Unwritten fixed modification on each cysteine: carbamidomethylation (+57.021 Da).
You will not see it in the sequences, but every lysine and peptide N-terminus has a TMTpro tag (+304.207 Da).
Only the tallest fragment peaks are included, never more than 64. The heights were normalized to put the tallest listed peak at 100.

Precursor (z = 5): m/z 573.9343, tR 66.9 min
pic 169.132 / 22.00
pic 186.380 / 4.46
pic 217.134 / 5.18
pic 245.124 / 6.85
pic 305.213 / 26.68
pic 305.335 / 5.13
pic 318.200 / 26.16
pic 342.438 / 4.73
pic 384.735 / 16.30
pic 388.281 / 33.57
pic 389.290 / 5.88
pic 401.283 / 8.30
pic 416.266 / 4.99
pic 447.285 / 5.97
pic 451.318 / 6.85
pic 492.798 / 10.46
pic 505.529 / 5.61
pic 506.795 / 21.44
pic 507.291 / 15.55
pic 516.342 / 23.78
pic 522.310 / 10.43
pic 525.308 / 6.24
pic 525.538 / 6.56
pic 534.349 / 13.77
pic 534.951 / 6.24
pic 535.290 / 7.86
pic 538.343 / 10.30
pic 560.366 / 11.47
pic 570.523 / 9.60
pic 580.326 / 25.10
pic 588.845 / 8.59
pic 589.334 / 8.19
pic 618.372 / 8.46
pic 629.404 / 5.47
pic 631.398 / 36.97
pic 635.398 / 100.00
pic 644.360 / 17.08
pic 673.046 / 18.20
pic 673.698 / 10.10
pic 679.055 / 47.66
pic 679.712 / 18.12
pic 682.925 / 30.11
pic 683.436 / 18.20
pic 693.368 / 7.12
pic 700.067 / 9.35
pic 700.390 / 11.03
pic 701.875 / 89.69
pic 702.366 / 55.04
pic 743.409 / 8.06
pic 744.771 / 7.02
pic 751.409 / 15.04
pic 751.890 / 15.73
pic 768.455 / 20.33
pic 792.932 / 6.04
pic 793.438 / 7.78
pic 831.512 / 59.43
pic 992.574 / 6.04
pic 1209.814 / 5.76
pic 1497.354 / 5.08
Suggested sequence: AALAHPFFQDVTKPVPHLRL
Reliability: 0.99
Chemical formula: C123[13C]14H215N31[15N]4O31
Explained intensity: 66%
Cleavages seen: 13 of 19
Observed mass: 2864.635 Da
Peak labels:
pic 169.132 / 22.00 <?>
pic 186.380 / 4.46 <?>
pic 217.134 / 5.18 <?>
pic 245.124 / 6.85 <int. PF>
pic 305.213 / 26.68 <cleaved tag>
pic 305.335 / 5.13 <?>
pic 318.200 / 26.16 <y5++>
pic 342.438 / 4.73 <?>
pic 384.735 / 16.30 <b5++>
pic 388.281 / 33.57 <?>
pic 389.290 / 5.88 <?>
pic 401.283 / 8.30 <y3>
pic 416.266 / 4.99 <y7++>
pic 447.285 / 5.97 <b2>
pic 451.318 / 6.85 <?>
pic 492.798 / 10.46 <?>
pic 505.529 / 5.61 <?>
pic 506.795 / 21.44 <b7++>
pic 507.291 / 15.55 <?>
pic 516.342 / 23.78 <int. TK-H2O>
pic 522.310 / 10.43 <?>
pic 525.308 / 6.24 <?>
pic 525.538 / 6.56 <?>
pic 534.349 / 13.77 <int. TK>
pic 534.951 / 6.24 <?>
pic 535.290 / 7.86 <?>
pic 538.343 / 10.30 <y4>
pic 560.366 / 11.47 <b3>
pic 570.523 / 9.60 <prec-NH3^5>
pic 580.326 / 25.10 <b8++>
pic 588.845 / 8.59 <?>
pic 589.334 / 8.19 <?>
pic 618.372 / 8.46 <y5-NH3>
pic 629.404 / 5.47 <?>
pic 631.398 / 36.97 <b4>
pic 635.398 / 100.00 <y5>
pic 644.360 / 17.08 <b9++>
pic 673.046 / 18.20 <?>
pic 673.698 / 10.10 <?>
pic 679.055 / 47.66 <b13+++>
pic 679.712 / 18.12 <?>
pic 682.925 / 30.11 <y9++>
pic 683.436 / 18.20 <?>
pic 693.368 / 7.12 <b10-NH3++>
pic 700.067 / 9.35 <y15+++>
pic 700.390 / 11.03 <?>
pic 701.875 / 89.69 <b10++>
pic 702.366 / 55.04 <?>
pic 743.409 / 8.06 <?>
pic 744.771 / 7.02 <?>
pic 751.409 / 15.04 <b11++>
pic 751.890 / 15.73 <?>
pic 768.455 / 20.33 <b5>
pic 792.932 / 6.04 <b12-H2O++>
pic 793.438 / 7.78 <b12-H2O++ isotope>
pic 831.512 / 59.43 <y7>
pic 992.574 / 6.04 <y14-NH3++>
pic 1209.814 / 5.76 <?>
pic 1497.354 / 5.08 <?>

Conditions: The study covers Homo sapiens and Bos taurus. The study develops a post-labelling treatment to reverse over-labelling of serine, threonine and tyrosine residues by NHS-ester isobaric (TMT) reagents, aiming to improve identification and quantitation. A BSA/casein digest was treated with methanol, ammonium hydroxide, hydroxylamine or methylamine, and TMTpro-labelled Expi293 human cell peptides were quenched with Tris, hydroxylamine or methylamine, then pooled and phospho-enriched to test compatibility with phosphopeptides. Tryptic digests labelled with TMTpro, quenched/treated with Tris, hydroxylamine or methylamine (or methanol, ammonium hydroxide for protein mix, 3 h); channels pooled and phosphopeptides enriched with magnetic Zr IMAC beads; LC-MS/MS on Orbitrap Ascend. Sample details: strain: Expi293; material: cell line tryptic peptides; treatment: Tris quench. Proteins were proteolysed with trypsin. Run on Orbitrap Ascend, fragmented with HCD.